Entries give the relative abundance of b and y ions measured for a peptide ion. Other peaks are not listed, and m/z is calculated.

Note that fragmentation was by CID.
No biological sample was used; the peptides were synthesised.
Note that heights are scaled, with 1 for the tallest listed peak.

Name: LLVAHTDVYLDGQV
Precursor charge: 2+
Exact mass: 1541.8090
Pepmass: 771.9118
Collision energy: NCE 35
       m/z  rel. int.        Ion
   227.175      0.014         b2
   246.145      0.014         y2
   303.166      0.056         y3
   326.244      0.027         b3
   397.281      0.028         b4
   418.193      0.098         y4
   425.245      0.068       b8^2
   506.777      0.075       b9^2
   531.277      0.189         y5
   534.340      0.029         b5
   563.319      0.089      b10^2
   609.293      0.034      y11^2
   620.832      0.333      b11^2
   635.388      0.053         b6
   649.343      0.125      b12^2
   694.341      0.392         y6
   713.372      1.000      b13^2
   715.370      0.031      y13^2
   750.414      0.095         b7
   793.409      0.026         y7
   849.483      0.783         b8
   908.436      0.008         y8
  1009.484      0.012         y9
  1012.546      0.693         b9
  1125.630      0.808        b10
  1146.543      0.016        y10
  1217.580      0.037        y11
  1240.657      0.310        b11
  1297.679      0.108        b12
  1316.648      0.021        y12
  1425.737      0.008        b13

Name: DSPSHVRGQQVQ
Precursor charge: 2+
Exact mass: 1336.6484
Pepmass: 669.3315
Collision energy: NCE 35
       m/z  rel. int.        Ion
   203.066      0.003         b2
   246.145      0.023         y2
   300.119      0.001         b3
   312.143      0.004       b6^2
   358.196      0.001       y6^2
   374.203      0.017         y3
   387.151      0.004         b4
   390.193      0.014       b7^2
   476.260      0.087       y8^2
   502.262      0.019         y4
   519.776      0.024       y9^2
   524.210      0.072         b5
   546.763      0.595      b10^2
   568.302      0.909      y10^2
   596.297      0.829      b11^2
   611.818      1.000      y11^2
   623.278      0.139         b6
   715.385      0.192         y6
   779.379      0.102         b7
   814.453      0.164         y7
   836.401      0.022         b8
   951.512      0.093         y8
   964.460      0.125         b9
  1038.544      0.047         y9
  1092.518      0.061        b10
  1135.597      0.006        y10
  1191.587      0.054        b11

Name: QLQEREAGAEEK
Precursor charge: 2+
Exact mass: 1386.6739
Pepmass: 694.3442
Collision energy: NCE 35
       m/z  rel. int.        Ion
   242.150      0.027         b2
   276.155      0.508         y2
   370.208      0.069         b3
   405.198      0.088         y3
   428.220      0.090       b7^2
   445.222      0.137       y8^2
   476.235      0.095         y4
   499.251      0.113         b4
   509.744      0.010       y9^2
   533.257      0.320         y5
   556.770      0.062      b10^2
   604.294      0.535         y6
   621.291      0.458      b11^2
   630.315      0.584      y11^2
   655.352      0.378         b5
   733.336      0.255         y7
   784.395      0.317         b6
   855.432      0.252         b7
   889.437      0.462         y8
   912.453      0.153         b8
   983.490      0.307         b9
  1018.480      0.148         y9
  1112.533      1.000        b10
  1146.539      0.093        y10
  1241.576      0.588        b11
  1259.623      0.097        y11

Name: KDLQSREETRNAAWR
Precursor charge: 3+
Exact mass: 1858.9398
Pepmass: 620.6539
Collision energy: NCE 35
       m/z  rel. int.        Ion
   175.119      0.015         y1
   179.110      0.001       b3^2
   181.103      0.003       y2^2
   243.140      0.007       b4^2
   244.129      0.012         b2
   252.140      0.007       y4^2
   309.161      0.006       y5^2
   357.213      0.010         b3
   361.198      0.020         y2
   387.212      0.025       y6^2
   429.227      0.058       b7^2
   432.235      0.032         y3
   437.736      1.000       y7^2
   485.272      0.023         b4
   502.257      0.177       y8^2
   503.272      0.081         y4
   544.273      0.027       b9^2
   566.778      0.087       y9^2
   572.304      0.088         b5
   617.315      0.007         y5
   622.323      0.001      b10^2
   679.345      0.024      b11^2
   688.345      0.039      y11^2
   714.863      0.033      b12^2
   728.405      0.037         b6
   750.382      0.043      b13^2
   752.374      0.008      y12^2
   773.417      0.009         y6
   808.916      0.029      y13^2
   843.421      0.186      b14^2
   857.448      0.180         b7
   866.430      0.069      y14^2
   874.464      0.007         y7
   986.490      0.325         b8
  1003.507      0.006         y8
  1087.538      0.009         b9
  1132.549      0.001         y9
  1243.639      0.001        b10

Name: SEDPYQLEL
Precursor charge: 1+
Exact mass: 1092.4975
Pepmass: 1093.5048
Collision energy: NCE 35
       m/z  rel. int.        Ion
   332.109      0.005         b3
   374.229      0.004         y3
   429.162      0.003         b4
   502.287      0.094         y4
   592.225      0.014         b5
   665.350      0.006         y5
   720.284      0.236         b6
   762.403      0.255         y6
   833.368      0.884         b7
   877.430      0.131         y7
   962.410      1.000         b8
  1006.473      0.001         y8

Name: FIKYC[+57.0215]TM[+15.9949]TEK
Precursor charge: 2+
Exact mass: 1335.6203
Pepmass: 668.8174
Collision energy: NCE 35
       m/z  rel. int.        Ion
   261.160      0.050         b2
   276.155      0.012         y2
   313.147      0.001       y5^2
   356.678      0.001       b5^2
   377.203      0.032         y3
   389.255      0.055         b3
   393.162      0.003       y6^2
   407.202      0.002       b6^2
   474.694      0.005       y7^2
   480.720      0.004       b7^2
   524.238      0.049         y4
   531.243      0.045       b8^2
   538.741      0.968       y8^2
   552.318      0.215         b4
   595.283      0.177       y9^2
   595.765      0.177       b9^2
   625.286      0.111         y5
   712.349      0.046         b5
   785.317      0.380         y6
   813.396      0.019         b6
   948.380      1.000         y7
   960.432      0.022         b7
  1061.479      0.024         b8
  1076.475      0.349         y8
  1189.559      0.005         y9
  1190.522      0.069         b9

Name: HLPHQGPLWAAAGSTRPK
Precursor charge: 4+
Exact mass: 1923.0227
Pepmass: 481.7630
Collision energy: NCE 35
       m/z  rel. int.        Ion
   147.113      0.010         y1
   162.425      0.002       b4^3
   200.637      0.005       y3^2
   205.112      0.002       b5^3
   224.119      0.006       b6^3
   239.473      0.002       y7^3
   243.135      0.075       b4^2
   244.166      0.044         y2
   251.150      0.197         b2
   251.161      0.197       y4^2
   256.470      0.003       b7^3
   263.152      0.002       y8^3
   286.831      0.010       y9^3
   294.164      0.006       b8^3
   294.677      0.050       y5^2
   307.164      0.156       b5^2
   323.188      0.148       y6^2
   335.675      0.125       b6^2
   348.203      0.012         b3
   348.858      0.005      y10^3
   356.191      0.048       b9^3
   358.706      0.295       y7^2
   379.870      0.147      b10^3
   384.201      0.028       b7^2
   386.552      0.008      y11^3
   394.225      0.180       y8^2
   400.267      0.053         y3
   403.549      0.154      b11^3
   418.903      0.060      y12^3
   427.228      0.049      b12^3
   429.743      0.131       y9^2
   437.910      0.033      y13^3
   440.743      0.183       b8^2
   446.235      0.054      b13^3
   475.246      0.081      b14^3
   485.262      0.028         b4
   501.314      0.132         y4
   522.783      0.045      y10^2
   526.283      0.060      y15^3
   533.783      0.295       b9^2
   558.634      0.237      y16^3
   560.962      0.141      b16^3
   569.301      0.631      b10^2
   579.325      0.016      y11^2
   588.346      0.175         y5
   593.313      0.018      b17^3
   596.329      0.090      y17^3
   604.820      1.000      b11^2
   613.320      0.018         b5
   627.851      0.150      y12^2
   640.338      0.142      b12^2
   645.368      0.621         y6
   656.362      0.281      y13^2
   668.849      0.098      b13^2
   670.342      0.033         b6
   712.365      0.036      b14^2
   716.405      0.246         y7
   720.391      0.181      y14^2
   767.395      0.001         b7
   787.442      0.080         y8
   840.940      0.006      b16^2
   858.479      0.011         y9
   880.479      0.010         b8
   889.466      0.008      b17^2
  1044.558      0.002        y10

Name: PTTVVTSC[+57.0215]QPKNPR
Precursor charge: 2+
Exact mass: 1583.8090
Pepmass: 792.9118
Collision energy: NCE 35
       m/z  rel. int.        Ion
   272.172      0.302         y2
   300.155      0.055         b3
   386.215      0.167         y3
   399.224      0.181         b4
   498.292      0.085         b5
   514.310      0.084         y4
   593.803      0.073      y10^2
   599.340      0.107         b6
   600.308      0.017      b11^2
   611.362      0.998         y5
   643.338      0.124      y11^2
   686.372      0.078         b7
   693.862      0.453      y12^2
   705.856      0.083      b13^2
   739.421      0.600         y6
   744.385      0.280      y13^2
   846.403      0.021         b8
   899.452      0.522         y7
   974.461      0.242         b9
   986.484      0.661         y8
  1071.514      0.086        b10
  1087.531      1.000         y9
  1186.600      0.688        y10
  1199.609      0.167        b11
  1285.668      0.077        y11
  1313.652      0.170        b12
  1386.716      0.045        y12
  1410.705      0.155        b13

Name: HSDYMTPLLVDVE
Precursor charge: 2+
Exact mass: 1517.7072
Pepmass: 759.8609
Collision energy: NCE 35
       m/z  rel. int.        Ion
   247.129      0.023         y2
   340.125      0.003         b3
   362.156      0.140         y3
   368.142      0.001       b6^2
   461.224      0.090         y4
   473.210      0.012       b8^2
   503.188      0.015         b4
   529.752      0.122       b9^2
   574.308      0.060         y5
   579.287      0.231      b10^2
   634.229      0.109         b5
   636.800      0.280      b11^2
   686.334      1.000      b12^2
   687.392      0.021         y6
   735.277      0.420         b6
   784.445      0.390         y7
   832.329      0.004         b7
   885.493      0.100         y8
   945.413      0.130         b8
  1016.533      0.007         y9
  1058.498      0.338         b9
  1157.566      0.741        b10
  1179.597      0.002        y10
  1272.593      0.222        b11
  1294.624      0.001        y11
  1371.661      0.021        b12

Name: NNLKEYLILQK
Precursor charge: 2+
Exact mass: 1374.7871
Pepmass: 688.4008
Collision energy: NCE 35
       m/z  rel. int.        Ion
   229.093      0.184         b2
   275.171      0.117         y2
   300.161      0.001       b5^2
   342.177      0.338         b3
   388.255      0.383         y3
   389.247      0.062       y6^2
   438.235      0.022       b7^2
   470.272      0.033         b4
   494.777      0.036       b8^2
   501.340      0.302         y4
   517.816      0.086       y8^2
   551.319      0.031       b9^2
   574.358      0.164       y9^2
   599.315      0.158         b5
   614.424      0.235         y5
   615.348      0.073      b10^2
   631.379      0.133      y10^2
   762.378      0.085         b6
   777.487      0.450         y6
   875.462      0.254         b7
   906.529      1.000         y7
   988.546      0.483         b8
  1034.625      0.803         y8
  1101.630      0.308         b9
  1147.708      0.219         y9
  1229.689      0.171        b10
  1261.751      0.002        y10

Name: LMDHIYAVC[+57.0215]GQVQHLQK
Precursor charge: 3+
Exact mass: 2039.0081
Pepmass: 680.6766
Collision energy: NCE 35
       m/z  rel. int.        Ion
   245.132      0.035         b2
   249.112      0.065       b4^2
   263.161      0.010       y4^2
   275.171      0.086         y2
   305.655      0.042       b5^2
   327.190      0.029       y5^2
   360.159      0.064         b3
   387.186      0.057       b6^2
   388.255      0.144         y3
   422.705      0.050       b7^2
   440.754      0.117       y7^2
   469.264      0.283       y8^2
   472.239      0.102       b8^2
   497.218      0.152         b4
   525.314      0.372         y4
   549.280      0.551       y9^2
   552.254      0.211       b9^2
   580.765      0.176      b10^2
   610.302      0.398         b5
   634.332      0.339      y11^2
   644.794      0.594      b11^2
   653.373      0.507         y5
   694.328      0.136      b12^2
   715.864      0.745      y12^2
   752.441      0.441         y6
   758.358      0.026      b13^2
   772.406      0.395      y13^2
   773.365      0.329         b6
   826.887      0.212      b14^2
   840.936      0.383      y14^2
   844.402      0.473         b7
   880.500      0.113         y7
   883.429      0.505      b15^2
   898.449      0.912      y15^2
   937.521      0.614         y8
   943.471      0.631         b8
   947.459      1.000      b16^2
   963.969      0.096      y16^2
  1097.552      0.357         y9
  1103.501      0.231         b9
  1160.523      0.081        b10
  1196.620      0.052        y10
  1267.658      0.003        y11
  1288.581      0.080        b11

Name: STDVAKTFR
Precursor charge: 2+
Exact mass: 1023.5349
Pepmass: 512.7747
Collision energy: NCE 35
       m/z  rel. int.        Ion
   175.119      0.054         y1
   189.087      0.045         b2
   276.169      0.037       y4^2
   301.661      0.017       b6^2
   304.114      0.337         b3
   311.687      0.055       y5^2
   322.187      0.087         y2
   352.185      0.025       b7^2
   361.221      0.332       y6^2
   403.182      0.145         b4
   418.735      0.698       y7^2
   423.235      0.453         y3
   469.259      0.246       y8^2
   474.219      0.196         b5
   551.330      0.524         y4
   602.314      0.040         b6
   622.367      1.000         y5
   703.362      0.068         b7
   721.436      0.231         y6
   836.462      0.308         y7
   850.430      0.040         b8
   937.510      0.007         y8